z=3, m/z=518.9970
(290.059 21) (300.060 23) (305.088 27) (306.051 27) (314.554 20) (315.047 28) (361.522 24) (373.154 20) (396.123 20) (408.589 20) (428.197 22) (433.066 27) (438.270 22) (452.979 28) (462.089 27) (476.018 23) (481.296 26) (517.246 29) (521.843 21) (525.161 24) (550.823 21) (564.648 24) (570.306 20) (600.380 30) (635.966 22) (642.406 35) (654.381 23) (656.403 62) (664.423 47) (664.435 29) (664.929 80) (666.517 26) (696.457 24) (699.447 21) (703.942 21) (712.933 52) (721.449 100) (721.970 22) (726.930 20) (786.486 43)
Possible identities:
1) LNKAKTLGQRLSLL - 90%
Modified residues: none
Calculated mass: 1553.9617 Da
Precursor error: +4.8 ppm
Matched intensity: 28%
Bonds covered: 5 of 13
Protein: Trifunctional enzyme subunit beta, mitochondrial (Hadhb, Q99JY0)
Residues: 187-200
Organism: Mus musculus
Neutral mass: 1553.969 Da
Matched peaks:
| m/z | ion |
|---|---|
| 600.380 | y11++ |
| 656.403 | b6 |
| 664.423 | y12++ |
| 712.933 | y13-NH3++ |
| 721.449 | y13++ |
| 786.486 | y7 |

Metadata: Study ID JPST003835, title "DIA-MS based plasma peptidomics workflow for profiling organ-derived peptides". Origin (species): Mus musculus. Peptides analyzed as is, no protease digest. The peptides were measured on timsTOF HT.